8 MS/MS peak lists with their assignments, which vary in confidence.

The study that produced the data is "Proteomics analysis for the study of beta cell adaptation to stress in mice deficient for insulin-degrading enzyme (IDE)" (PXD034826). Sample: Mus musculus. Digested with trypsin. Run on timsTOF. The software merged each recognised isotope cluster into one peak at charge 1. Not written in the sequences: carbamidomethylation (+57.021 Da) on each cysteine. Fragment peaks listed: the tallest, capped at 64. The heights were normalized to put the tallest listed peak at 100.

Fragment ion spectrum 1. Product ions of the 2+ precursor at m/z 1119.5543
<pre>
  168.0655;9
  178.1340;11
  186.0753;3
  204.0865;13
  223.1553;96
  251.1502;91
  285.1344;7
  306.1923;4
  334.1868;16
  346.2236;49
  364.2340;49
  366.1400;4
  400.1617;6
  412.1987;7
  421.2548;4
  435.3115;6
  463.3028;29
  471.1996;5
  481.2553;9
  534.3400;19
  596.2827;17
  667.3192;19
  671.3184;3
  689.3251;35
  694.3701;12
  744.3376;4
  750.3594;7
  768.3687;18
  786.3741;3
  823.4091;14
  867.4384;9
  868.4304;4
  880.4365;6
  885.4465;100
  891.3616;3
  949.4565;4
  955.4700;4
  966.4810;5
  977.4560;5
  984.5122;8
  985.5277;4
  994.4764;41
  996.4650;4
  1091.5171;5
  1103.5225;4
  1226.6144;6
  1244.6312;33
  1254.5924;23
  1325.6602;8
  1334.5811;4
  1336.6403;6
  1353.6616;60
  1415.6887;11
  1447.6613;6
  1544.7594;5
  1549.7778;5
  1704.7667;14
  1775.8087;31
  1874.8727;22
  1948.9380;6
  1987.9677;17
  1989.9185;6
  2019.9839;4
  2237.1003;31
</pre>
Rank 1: HIIVACEGNPYVPVHFDATV, probability 0.99
Elemental formula: C102H152N26O29S
Error: +0.1 ppm
Bond coverage: 13 of 19
What each peak is: y6 at 689.3251, y8 at 885.4465, y9 at 984.5122, y11 at 1244.6312, y13 at 1415.6887, y15 at 1704.7667, y16 at 1775.8087, y17 at 1874.8727, y18 at 1987.9677, b2 at 251.1502, b3 at 364.2340, b4 at 463.3028, b5 at 534.3400, b6 at 694.3701, b7 at 823.4091, b8 at 880.4365, b9 at 994.4764, b11 at 1254.5924, b12 at 1353.6616, b14 at 1549.7778, b17 at 1948.9380, b18 at 2019.9839, y6-H2O at 671.3184, y8-H2O at 867.4384, y11-H2O at 1226.6144, b3-H2O at 346.2236, b9-NH3 at 977.4560, b12-NH3 at 1336.6403, a2 at 223.1553, a9 at 966.4810, a12 at 1325.6602, internal HF at 285.1344, internal PVH at 334.1868, internal HFD at 400.1617, internal HFDA at 471.1996, internal PVHF at 481.2553, internal PVHFD at 596.2827, internal PVHFDA at 667.3192

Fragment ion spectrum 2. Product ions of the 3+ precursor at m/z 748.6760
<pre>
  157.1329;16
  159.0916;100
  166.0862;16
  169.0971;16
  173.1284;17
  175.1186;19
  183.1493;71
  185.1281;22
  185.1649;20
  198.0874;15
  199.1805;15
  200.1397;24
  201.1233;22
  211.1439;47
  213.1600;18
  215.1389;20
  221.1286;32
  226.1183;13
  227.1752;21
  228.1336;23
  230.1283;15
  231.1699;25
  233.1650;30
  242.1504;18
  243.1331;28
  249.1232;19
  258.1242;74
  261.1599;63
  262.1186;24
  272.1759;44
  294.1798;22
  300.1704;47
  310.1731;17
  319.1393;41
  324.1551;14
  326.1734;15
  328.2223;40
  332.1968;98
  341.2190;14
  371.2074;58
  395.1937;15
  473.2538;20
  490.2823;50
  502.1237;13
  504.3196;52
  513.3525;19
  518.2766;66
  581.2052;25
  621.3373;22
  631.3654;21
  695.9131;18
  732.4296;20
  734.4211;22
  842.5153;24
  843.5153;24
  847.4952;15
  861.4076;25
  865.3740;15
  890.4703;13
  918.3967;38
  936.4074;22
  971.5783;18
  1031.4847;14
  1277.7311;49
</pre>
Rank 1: GGTGDSYNLAIESACTFGDPIV, probability 0.60
What each peak is: y2 at 231.1699, y3 at 328.2223, b9 at 865.3740, b10 at 936.4074, y2-H2O at 213.1600, b3-H2O at 198.0874, b10-H2O at 918.3967, b11-H2O at 1031.4847

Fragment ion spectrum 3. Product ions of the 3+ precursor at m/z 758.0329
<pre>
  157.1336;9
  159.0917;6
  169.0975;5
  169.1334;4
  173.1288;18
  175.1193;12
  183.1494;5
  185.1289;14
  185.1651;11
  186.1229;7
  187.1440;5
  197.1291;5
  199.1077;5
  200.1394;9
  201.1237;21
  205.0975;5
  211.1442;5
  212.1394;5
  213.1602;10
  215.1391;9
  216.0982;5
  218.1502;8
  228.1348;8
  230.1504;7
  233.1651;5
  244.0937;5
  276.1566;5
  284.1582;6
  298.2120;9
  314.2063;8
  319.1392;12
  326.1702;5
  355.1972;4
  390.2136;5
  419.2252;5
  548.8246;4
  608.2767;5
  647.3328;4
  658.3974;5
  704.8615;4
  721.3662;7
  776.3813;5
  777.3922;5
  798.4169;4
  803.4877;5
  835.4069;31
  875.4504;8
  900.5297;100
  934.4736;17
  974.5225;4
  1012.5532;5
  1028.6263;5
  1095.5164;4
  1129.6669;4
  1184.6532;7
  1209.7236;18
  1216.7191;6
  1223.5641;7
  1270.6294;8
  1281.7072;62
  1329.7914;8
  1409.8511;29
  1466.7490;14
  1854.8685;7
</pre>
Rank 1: FGNVDADSPVEETIQDHSALK, probability 0.85
Elemental formula: C97H150N26O37
Error: +5.0 ppm
Bond coverage: 8 of 20
Protein: DmX-like protein 2 (Dmxl2, Q8BPN8)
Location: 1281-1301
What each peak is: y7 at 798.4169, y9 at 1012.5532, y11 at 1270.6294, y13 at 1466.7490, y14^2 at 777.3922, y17 at 1854.8685, b2 at 205.0975, b3 at 319.1392, y3-NH3 at 314.2063, y4-NH3^2 at 201.1237

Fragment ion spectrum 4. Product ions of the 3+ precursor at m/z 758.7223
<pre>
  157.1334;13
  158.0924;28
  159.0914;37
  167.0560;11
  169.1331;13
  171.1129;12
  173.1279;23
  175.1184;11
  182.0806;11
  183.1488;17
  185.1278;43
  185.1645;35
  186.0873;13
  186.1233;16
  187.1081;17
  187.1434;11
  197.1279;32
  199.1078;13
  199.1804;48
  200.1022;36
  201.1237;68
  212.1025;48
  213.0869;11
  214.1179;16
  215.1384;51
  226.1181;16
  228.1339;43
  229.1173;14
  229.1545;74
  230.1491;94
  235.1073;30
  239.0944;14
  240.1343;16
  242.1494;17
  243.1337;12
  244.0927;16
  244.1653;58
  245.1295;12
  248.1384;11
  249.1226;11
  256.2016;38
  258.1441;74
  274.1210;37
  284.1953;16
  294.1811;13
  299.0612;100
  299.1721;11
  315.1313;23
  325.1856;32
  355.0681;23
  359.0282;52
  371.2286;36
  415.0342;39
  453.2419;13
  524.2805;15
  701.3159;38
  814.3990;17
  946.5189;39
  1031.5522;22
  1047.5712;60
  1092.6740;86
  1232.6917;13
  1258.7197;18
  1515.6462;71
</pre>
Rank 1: LCCPVALAQDVTGTLENALTK, probability 0.90
Elemental formula: C96H164N26O33S2
Error: +2.4 ppm
Bond coverage: 5 of 20
Protein: Conserved oligomeric Golgi complex subunit 8 (Cog8, Q9JJA2)
Location: 457-477
What each peak is: y9 at 946.5189, y10 at 1047.5712, y10^2 at 524.2805, b2 at 274.1210, b6 at 701.3159, b7 at 814.3990, y2-H2O at 230.1491

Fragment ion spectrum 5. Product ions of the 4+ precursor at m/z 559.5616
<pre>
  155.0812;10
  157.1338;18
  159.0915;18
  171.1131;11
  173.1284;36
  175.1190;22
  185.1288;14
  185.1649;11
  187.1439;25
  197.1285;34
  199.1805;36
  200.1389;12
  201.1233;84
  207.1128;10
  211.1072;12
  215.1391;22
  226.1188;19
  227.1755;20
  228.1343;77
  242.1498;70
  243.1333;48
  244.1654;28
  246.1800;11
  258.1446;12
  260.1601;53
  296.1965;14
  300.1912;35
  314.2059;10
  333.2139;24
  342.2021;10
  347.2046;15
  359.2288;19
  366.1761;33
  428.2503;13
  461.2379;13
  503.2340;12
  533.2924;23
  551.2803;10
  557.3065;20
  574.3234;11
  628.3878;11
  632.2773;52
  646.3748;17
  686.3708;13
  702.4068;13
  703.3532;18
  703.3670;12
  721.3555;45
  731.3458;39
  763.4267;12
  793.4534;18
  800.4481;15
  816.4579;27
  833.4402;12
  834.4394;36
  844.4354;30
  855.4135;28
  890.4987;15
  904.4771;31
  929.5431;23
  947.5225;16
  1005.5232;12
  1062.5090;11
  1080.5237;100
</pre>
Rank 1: INLKPSYLIIPQTGFHHEK, probability 0.90
Elemental formula: C105H163N27O27
Error: -1.7 ppm
Bond coverage: 6 of 18
Protein: Intermembrane lipid transfer protein VPS13C (Vps13c, Q8BX70)
Location: 691-709
What each peak is: y3^2 at 207.1128, y7 at 855.4135, y9 at 1080.5237, b2 at 228.1343, b7 at 816.4579, b8 at 929.5431, y2-H2O at 258.1446, y9-H2O at 1062.5090, b2-NH3 at 211.1072, a2 at 200.1389

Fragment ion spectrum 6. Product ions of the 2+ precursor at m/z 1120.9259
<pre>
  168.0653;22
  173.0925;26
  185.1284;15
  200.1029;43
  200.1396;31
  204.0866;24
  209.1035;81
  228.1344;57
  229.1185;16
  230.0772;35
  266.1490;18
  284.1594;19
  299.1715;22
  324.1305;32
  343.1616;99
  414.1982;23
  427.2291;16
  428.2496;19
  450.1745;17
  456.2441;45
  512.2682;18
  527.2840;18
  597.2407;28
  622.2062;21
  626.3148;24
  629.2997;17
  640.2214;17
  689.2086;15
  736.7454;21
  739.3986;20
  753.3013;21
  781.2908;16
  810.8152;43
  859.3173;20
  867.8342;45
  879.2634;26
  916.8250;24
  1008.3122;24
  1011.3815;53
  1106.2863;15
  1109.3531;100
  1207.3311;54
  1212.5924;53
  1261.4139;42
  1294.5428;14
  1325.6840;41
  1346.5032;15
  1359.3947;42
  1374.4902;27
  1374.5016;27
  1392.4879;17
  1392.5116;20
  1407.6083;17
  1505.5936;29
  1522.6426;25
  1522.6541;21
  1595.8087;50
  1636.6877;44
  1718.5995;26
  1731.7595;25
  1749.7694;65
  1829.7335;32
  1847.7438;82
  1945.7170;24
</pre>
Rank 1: not identified

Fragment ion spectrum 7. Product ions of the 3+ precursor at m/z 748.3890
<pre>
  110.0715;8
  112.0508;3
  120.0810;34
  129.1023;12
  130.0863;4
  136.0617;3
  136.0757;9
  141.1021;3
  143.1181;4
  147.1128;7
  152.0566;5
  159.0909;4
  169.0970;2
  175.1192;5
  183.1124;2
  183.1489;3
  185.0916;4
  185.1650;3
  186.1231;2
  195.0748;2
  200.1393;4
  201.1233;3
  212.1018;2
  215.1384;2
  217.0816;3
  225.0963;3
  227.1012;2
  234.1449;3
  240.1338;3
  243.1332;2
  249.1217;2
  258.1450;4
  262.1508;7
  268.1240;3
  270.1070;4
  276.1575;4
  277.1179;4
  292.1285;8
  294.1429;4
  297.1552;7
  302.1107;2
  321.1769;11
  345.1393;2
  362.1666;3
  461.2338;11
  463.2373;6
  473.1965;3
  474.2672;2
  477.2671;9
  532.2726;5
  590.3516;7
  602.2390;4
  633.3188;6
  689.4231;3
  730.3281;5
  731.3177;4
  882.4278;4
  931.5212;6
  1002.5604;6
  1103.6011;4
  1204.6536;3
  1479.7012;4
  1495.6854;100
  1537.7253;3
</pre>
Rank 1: no reliable match

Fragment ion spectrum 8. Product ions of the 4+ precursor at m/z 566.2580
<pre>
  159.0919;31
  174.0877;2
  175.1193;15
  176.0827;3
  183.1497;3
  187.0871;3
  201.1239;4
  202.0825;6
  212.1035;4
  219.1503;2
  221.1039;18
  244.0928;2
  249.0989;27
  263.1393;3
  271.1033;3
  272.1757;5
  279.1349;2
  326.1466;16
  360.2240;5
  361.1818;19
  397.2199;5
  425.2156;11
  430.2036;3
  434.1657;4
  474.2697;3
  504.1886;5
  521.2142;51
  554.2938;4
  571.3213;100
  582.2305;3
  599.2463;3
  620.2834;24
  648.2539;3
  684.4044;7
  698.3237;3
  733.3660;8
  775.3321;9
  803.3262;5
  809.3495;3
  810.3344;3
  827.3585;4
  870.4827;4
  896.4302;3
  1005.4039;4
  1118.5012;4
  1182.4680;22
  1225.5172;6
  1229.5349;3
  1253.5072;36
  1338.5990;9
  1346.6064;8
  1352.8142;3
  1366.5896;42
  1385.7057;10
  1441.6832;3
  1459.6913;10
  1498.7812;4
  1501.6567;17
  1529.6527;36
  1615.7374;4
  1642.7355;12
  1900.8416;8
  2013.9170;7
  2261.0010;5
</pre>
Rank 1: not identified